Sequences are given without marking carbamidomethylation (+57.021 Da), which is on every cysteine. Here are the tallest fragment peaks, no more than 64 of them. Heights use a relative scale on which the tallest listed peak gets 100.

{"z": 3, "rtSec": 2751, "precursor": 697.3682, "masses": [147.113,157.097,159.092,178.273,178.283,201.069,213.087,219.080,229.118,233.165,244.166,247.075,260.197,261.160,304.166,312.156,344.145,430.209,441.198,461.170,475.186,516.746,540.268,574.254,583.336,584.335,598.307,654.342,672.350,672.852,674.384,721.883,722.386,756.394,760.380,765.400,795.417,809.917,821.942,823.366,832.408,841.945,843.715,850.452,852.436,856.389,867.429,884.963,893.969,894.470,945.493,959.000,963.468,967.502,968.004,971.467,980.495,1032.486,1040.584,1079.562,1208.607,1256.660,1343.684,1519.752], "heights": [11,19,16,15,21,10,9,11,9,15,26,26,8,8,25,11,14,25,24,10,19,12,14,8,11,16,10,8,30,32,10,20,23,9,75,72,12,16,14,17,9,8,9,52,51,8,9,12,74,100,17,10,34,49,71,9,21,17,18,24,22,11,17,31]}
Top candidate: [Carbamyl]-LFSGLSVSSEGPSQRLGTPK
Match confidence: likely
Alternatives: n/a
Observed mass: 2089.083 Da
Ion assignments:
  147.11 y1
  244.17 y2
  1040.58 y10
  1256.66 y12
  1343.68 y13
  672.35 y13++
  721.88 y14++
  765.40 y15++
  821.94 y16++
  850.45 y17++
  893.97 y18++
  967.50 y19++
  157.10 b1
  304.17 b2
  756.39 y15-H2O++
  841.95 y17-NH3++
  884.96 y18-H2O++
  430.21 b4-H2O
  672.85 y13++ M+1
  722.39 y14++ M+1
  894.47 y18++ M+1
  968.00 y19++ M+1

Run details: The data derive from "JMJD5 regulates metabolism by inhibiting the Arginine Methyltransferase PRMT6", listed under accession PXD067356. Organisms in this study: Homo sapiens and Mus musculus. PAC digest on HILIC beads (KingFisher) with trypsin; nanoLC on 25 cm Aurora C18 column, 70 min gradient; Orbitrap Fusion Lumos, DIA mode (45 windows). The digestion used trypsin. Instrument used: Orbitrap Fusion Lumos. Fragmentation used: HCD.